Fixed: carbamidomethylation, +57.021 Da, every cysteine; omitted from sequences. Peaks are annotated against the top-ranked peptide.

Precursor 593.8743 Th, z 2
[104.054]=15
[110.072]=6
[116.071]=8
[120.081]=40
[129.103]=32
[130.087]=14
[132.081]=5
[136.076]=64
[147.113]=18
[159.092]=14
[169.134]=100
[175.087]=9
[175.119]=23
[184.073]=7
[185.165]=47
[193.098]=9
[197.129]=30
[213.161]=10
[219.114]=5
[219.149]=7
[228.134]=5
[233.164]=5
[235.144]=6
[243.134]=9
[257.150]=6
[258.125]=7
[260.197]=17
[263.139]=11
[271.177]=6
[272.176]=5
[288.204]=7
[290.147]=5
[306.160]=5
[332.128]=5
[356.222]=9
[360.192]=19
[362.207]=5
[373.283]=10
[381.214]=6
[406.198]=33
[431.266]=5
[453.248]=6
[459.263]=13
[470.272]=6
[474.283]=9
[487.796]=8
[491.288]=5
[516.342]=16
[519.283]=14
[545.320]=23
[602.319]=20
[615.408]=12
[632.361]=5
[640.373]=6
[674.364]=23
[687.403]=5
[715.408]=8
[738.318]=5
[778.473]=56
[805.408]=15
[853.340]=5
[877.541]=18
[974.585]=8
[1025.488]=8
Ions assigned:
- 147.113: y1
- 260.197: y2
- 373.283: y3
- 516.342: y4
- 615.408: y5
- 778.473: y6
- 877.541: y7
- 974.585: y8
- 487.796: y8^2
- 213.161: b2
- 129.103: y1-H2O
- 130.087: y1-NH3
- 185.165: a2
- 360.192: PVY internal
- 362.207: VYV internal
- 406.198: YVE[Methyl] internal
- 459.263: VPVY internal
- 519.283: YVE[Methyl]L internal
- 602.319: PVYVE[Methyl] internal
- 715.408: PVYVE[Methyl]L internal
- 136.076: immonium Y
Proposed sequence: LVPVYVE[Methyl]LLK
Probability: 0.90
PTMs: methylation on E7
Elemental formula: C59H99N11O14
Explained intensity: 47%
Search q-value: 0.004
Protein: 5-methyltetrahydropteroyltriglutamate--homocysteine S-methyltransferase (met-8, Q1K5P6)
Residues: 187-196

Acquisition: The material is from Neurospora crassa. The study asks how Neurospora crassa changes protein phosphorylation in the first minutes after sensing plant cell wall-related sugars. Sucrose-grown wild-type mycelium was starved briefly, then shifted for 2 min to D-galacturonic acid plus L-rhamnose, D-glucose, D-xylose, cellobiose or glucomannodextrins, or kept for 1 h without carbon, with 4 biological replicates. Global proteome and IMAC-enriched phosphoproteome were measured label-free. Experimental condition: strain: FGSC 2489; genotype: wild type; medium: Vogel's salts, pre-grown on 2% sucrose; treatment: cellobiose; dose: 0.5%; time: 2 minute. Digestion protease: trypsin. Recorded on Q Exactive.